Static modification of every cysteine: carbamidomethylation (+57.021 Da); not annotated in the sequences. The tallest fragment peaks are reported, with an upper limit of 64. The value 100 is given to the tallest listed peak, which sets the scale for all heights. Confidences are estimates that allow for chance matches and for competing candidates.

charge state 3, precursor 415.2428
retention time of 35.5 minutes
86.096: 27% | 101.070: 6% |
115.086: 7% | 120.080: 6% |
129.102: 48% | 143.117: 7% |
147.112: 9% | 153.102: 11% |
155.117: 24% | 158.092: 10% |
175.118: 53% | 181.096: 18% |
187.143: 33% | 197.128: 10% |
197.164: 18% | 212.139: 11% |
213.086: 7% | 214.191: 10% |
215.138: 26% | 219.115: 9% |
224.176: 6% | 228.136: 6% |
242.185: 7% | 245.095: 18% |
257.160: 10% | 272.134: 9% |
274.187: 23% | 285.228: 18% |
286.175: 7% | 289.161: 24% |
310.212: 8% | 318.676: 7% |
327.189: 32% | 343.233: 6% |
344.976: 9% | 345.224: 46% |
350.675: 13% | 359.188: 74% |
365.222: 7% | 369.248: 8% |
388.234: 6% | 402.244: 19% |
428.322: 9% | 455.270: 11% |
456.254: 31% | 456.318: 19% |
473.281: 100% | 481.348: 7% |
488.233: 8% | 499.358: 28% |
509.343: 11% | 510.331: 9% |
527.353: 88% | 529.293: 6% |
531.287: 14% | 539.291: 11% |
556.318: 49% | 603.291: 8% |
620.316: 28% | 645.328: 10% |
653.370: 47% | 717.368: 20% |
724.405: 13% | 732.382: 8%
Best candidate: KITLAPM(+15.99)QAVR
Conf.: almost certain, 99%
Mods: oxidation on M7
Chemical formula: C54H98N16O15S
Error: -4.2 ppm
Share of listed intensity explained: 71%
Stretches of unproven order: K1-I2
Matched peaks: 86.096 imm(L/I), 101.070 imm(Q), 158.092 y1-NH3, 175.118 y1, 187.143 int. IT-CO, 197.128 int. IT-H2O, 214.191 a2, 215.138 int. IT, 224.176 b2-H2O, 242.185 b2, 245.095 int. PM(+15.99), 257.160 y2-NH3, 274.187 y2, 286.175 int. TLA, 327.189 y6-CH4SO^2, 343.233 b3, 345.224 y3, 350.675 y6-NH3^2, 359.188 y6^2, 428.322 a4, 455.270 y4-H2O, 456.254 y4-NH3, 456.318 b4, 473.281 y4, 499.358 a5, 509.343 b5-H2O, 510.331 b5-NH3, 527.353 b5, 556.318 y5-CH4SO, 603.291 y5-NH3, 620.316 y5, 653.370 y6-CH4SO, 717.368 y6, 724.405 y7-CH4SO

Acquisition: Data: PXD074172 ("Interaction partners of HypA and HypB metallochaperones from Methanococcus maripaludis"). Material from Methanococcus maripaludis was analysed. Recorded for this sample: material: Strep-Tactin affinity-purified protein complexes. The digesting enzyme was trypsin. Tandem mass spectra were obtained on Orbitrap Fusion Lumos.